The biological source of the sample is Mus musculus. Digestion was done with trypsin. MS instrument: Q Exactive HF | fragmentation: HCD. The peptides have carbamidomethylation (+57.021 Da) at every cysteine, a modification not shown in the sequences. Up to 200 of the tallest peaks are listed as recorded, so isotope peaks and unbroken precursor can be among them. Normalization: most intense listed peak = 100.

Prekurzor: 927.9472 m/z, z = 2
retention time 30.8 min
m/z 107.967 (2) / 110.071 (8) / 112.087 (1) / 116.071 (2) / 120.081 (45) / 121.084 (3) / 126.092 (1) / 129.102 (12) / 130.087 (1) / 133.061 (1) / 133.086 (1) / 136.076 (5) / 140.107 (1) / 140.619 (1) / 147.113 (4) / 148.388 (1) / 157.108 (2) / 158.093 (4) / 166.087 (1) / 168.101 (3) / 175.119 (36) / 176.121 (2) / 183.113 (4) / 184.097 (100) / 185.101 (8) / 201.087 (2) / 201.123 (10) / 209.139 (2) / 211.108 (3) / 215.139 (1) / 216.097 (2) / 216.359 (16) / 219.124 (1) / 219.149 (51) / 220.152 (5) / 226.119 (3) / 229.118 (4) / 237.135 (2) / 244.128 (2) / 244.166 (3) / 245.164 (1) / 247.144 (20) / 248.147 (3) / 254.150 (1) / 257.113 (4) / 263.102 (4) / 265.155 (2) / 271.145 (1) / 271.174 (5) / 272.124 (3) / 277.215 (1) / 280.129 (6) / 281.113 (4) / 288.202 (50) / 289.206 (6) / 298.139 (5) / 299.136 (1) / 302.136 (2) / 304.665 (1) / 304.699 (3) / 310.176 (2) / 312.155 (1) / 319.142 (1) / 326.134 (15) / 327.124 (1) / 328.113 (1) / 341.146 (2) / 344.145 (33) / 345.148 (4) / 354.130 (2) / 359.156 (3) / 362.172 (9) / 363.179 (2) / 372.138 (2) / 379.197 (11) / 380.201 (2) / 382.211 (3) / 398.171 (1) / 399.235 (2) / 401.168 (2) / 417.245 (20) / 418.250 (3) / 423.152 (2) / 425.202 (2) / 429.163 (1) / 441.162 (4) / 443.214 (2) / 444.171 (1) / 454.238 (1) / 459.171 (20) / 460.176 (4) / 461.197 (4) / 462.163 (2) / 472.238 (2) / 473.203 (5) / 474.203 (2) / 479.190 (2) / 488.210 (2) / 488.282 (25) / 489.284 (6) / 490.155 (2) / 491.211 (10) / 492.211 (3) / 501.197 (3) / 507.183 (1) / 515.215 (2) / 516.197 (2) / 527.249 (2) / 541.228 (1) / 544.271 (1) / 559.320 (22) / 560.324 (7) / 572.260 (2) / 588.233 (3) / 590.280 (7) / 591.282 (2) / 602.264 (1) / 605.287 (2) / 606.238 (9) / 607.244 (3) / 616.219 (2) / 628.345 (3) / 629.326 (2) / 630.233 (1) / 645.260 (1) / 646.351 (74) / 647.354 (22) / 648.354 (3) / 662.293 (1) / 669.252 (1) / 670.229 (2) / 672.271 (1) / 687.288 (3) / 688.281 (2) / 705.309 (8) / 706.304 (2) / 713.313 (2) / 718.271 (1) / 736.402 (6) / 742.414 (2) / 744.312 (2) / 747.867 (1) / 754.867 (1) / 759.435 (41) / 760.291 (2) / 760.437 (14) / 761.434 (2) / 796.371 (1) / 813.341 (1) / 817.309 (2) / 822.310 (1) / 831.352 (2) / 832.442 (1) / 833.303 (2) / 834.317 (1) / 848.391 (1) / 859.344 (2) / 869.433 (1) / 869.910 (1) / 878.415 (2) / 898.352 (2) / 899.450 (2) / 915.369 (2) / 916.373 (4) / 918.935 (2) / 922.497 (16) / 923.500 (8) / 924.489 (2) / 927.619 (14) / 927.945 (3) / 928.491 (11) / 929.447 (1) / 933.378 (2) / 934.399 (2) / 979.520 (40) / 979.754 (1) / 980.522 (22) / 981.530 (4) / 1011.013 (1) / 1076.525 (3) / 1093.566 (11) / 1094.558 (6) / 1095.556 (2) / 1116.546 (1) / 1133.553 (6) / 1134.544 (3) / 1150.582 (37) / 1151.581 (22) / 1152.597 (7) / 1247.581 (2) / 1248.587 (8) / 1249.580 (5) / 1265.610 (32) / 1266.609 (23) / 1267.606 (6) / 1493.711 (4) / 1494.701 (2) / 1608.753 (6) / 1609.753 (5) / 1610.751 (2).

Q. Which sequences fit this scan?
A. VFDK(succ)DGNGYISAAELR (very high, 99%)

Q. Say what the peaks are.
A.
112.087: imm(R-NH3)
120.081: imm(F)
121.084: imm(F) M+1
136.076: imm(Y)
157.108: y_1-H2O
158.093: y_1-NH3
175.119: y_1
176.121: y_1 M+1
183.113: internal-IS-H2O
201.087: internal-AE
201.123: internal-IS
219.149: a_2
220.152: a_2 M+1
247.144: b_2
248.147: b_2 M+1
263.102: internal-FD
271.174: y_2-NH3
272.124: internal-AAE
288.202: y_2
289.206: y_2 M+1
344.145: internal-DK(succ)
345.148: internal-DK(succ) M+1
359.156: internal-SAAE
362.172: b_3
363.179: b_3 M+1
399.235: y_3-H2O
401.168: internal-K(succ)DG
417.245: y_3
418.250: y_3 M+1
459.171: internal-DK(succ)D
460.176: internal-DK(succ)D M+1
488.282: y_4
489.284: y_4 M+1
491.211: internal-FDK(succ)
492.211: internal-FDK(succ) M+1
559.320: y_5
560.324: y_5 M+1
590.280: b_4
591.282: b_4 M+1
606.238: internal-FDK(succ)D
607.244: internal-FDK(succ)D M+1
628.345: y_6-H2O
629.326: y_6-NH3
646.351: y_6
647.354: y_6 M+1
648.354: y_6 M+2
688.281: b_5-NH3
705.309: b_5
742.414: y_7-NH3
744.312: b_6-H2O
759.435: y_7
760.437: y_7 M+1
761.434: y_7 M+2
796.371: y_14-NH3^2+
859.344: b_7-NH3
878.415: y_15^2+
916.373: b_8-NH3
918.935: prec-H2O^2+
922.497: y_8
923.500: y_8 M+1
927.945: prec^2+
979.520: y_9
980.522: y_9 M+1
981.530: y_9 M+2
1093.566: y_10
1133.553: y_11-NH3
1150.582: y_11
1151.581: y_11 M+1
1248.587: y_12-NH3
1249.580: y_12-NH3 M+1
1265.610: y_12
1266.609: y_12 M+1
1267.606: y_12 M+2
1493.711: y_13
1608.753: y_14
1609.753: y_14 M+1
1610.751: y_14 M+2